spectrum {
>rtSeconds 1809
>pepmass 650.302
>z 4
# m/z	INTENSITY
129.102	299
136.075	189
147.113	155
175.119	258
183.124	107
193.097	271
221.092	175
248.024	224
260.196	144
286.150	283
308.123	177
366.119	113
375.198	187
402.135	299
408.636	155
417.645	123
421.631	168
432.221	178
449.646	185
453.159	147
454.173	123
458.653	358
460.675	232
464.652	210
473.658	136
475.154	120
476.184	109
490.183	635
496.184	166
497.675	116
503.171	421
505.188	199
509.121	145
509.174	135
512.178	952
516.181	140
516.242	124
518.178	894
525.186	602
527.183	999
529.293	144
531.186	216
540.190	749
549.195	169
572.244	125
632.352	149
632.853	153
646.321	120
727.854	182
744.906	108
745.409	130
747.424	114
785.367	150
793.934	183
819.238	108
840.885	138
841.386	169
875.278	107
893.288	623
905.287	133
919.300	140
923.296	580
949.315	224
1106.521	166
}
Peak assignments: 129.102 -> y1-H2O | 136.075 -> immonium Y | 727.854 -> y13++ | 841.386 -> y15-NH3++ isotope | 1106.521 -> y10 | 147.113 -> y1 | 785.367 -> y14++ | 260.196 -> y2 | 840.885 -> y15-NH3++ | 646.321 -> y12++ | 747.424 -> y7
First choice: EKEPMANTQDYGKDEDSSEALLK
Match confidence: 0.90
Modifications: none
Calculated mass: 2597.1803 Da
Share of listed intensity explained: 12%
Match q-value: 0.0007
Precursor neutral mass: 2597.179 Da
Residues the ladder does not order: E1-Q9, G12-K13, D14-D16, S17-L21

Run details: Proteins were proteolysed with trypsin. Measured on Orbitrap Fusion.